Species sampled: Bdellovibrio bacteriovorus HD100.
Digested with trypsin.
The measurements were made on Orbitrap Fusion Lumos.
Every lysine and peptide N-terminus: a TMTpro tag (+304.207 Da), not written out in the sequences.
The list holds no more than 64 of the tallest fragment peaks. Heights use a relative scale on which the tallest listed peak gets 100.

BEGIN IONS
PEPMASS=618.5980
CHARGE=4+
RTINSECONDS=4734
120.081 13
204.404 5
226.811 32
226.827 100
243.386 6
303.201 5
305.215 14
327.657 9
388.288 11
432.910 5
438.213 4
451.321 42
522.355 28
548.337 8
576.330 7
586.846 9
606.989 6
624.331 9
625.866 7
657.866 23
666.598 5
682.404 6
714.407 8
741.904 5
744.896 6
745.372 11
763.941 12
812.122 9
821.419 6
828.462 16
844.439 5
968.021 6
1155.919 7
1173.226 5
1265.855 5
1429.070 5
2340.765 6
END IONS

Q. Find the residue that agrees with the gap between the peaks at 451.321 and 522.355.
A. The observed gap, 71.034, agrees with the residue mass of alanine (A), 71.037.

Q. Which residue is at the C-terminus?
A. Lysine, written K.

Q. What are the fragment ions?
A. 451.321 y_1, 522.355 y_2, 657.866 b_6++, 714.407 b_7++, 763.941 b_8++, 828.462 b_9++, 120.081 immonium F, 305.215 intact tag

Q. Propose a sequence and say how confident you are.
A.
#1 M(+15.99)DSLKDLVEFM(+15.99)AK: 99%

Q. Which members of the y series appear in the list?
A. y1 and y2.

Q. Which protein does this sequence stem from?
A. RNA-binding protein KhpA (khpA, Q6ML95), residues 5 to 17.